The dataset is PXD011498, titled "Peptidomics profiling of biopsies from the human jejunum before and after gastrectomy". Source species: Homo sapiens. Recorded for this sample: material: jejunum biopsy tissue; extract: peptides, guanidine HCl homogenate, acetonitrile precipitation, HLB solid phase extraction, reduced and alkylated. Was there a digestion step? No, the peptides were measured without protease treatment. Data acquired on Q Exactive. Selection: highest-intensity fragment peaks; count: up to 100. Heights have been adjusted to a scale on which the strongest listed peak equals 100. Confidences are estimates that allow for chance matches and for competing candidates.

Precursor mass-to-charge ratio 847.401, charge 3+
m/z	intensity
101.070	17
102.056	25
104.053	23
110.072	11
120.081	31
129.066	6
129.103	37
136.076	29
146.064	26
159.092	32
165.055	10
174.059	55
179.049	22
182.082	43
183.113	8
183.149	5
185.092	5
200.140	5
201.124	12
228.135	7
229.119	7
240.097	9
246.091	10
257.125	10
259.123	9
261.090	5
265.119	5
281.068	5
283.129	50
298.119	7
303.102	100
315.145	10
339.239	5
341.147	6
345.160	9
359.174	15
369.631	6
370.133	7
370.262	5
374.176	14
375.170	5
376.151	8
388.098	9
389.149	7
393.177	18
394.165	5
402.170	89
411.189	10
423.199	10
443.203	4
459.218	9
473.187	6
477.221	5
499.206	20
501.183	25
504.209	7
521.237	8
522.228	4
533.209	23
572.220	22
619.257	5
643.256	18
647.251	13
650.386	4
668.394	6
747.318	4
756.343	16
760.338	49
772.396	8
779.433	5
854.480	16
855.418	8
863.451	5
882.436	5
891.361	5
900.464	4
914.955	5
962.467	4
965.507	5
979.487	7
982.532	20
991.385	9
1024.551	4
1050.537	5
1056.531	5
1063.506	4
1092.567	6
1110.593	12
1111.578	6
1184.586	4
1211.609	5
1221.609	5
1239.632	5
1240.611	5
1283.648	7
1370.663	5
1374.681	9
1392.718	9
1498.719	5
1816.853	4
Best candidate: [+42.0106]-MEVMNLMEQPIKVTEWQQTY [0.99]
Mods: acetylation on the N-terminus | Matched intensity: 58% | Bond coverage: 10 of 19 | Protein match: Junction plakoglobin (JUP, P14923) | Observed mass: 2539.181 Da | Stretches of unproven order: M7-Q9, P10-Q17
Peaks accounted for: y(1) 182.08 | y(2) 283.13 | y(3) 411.19 | y(11) 1392.72 | b(1) 174.06 | b(2) 303.10 | b(3) 402.17 | b(4) 533.21 | b(5) 647.25 | b(6) 760.34 | y(2)-18 265.12 | y(3)-18 393.18 | y(3)-17 394.17 | y(4)-18 521.24 | a(1) 146.06 | a(3) 374.18 | a(5) 619.26 | VT-18 internal 183.11 | NL-28 internal 200.14 | VT internal 201.12 | NL internal 228.14 | EV internal 229.12 | MN internal 246.09 | QQ internal 257.13 | ME internal 261.09 | WQ internal 315.15 | PIK internal 339.24 | VMN internal 345.16 | MNL internal 359.17 | MEQ internal 389.15 | WQQ internal 443.20 | PIKVTE internal 668.39 | imm Q 101.07 | imm E 102.06 | imm M 104.05 | imm Y 136.08 | imm W 159.09